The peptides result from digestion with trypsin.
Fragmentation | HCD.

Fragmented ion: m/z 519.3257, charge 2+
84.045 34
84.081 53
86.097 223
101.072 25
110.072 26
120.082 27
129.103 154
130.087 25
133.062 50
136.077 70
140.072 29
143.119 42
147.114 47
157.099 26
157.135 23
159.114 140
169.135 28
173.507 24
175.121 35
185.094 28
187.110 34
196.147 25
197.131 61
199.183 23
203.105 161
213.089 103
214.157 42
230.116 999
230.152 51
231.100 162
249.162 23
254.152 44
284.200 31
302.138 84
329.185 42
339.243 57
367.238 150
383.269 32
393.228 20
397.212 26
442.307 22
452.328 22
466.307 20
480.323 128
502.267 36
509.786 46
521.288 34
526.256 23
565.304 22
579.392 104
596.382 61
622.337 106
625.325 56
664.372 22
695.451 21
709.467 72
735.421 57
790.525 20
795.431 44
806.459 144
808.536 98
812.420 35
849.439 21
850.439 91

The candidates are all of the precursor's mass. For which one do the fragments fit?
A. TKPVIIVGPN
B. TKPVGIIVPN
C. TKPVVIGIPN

Option B: TKPVGIIVPN.

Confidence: 0.99
Annotation:
| m/z | ion |
|---|---|
| 133.062 | y1 |
| 230.116 | y2 |
| 329.185 | y3 |
| 230.152 | b2 |
| 596.382 | b6 |
| 709.467 | b7 |
| 808.536 | b8 |
| 213.089 | y2-NH3 |
| 790.525 | b8-H2O |
| 254.152 | int(PVG) |
| 284.200 | int(GII) |
| 367.238 | int(PVGI) |
| 383.269 | int(VGII) |
| 480.323 | int(PVGII) |
| 579.392 | int(PVGIIV) |
| 84.081 | Imm-K-NH3 |
| 86.097 | Imm-L/I |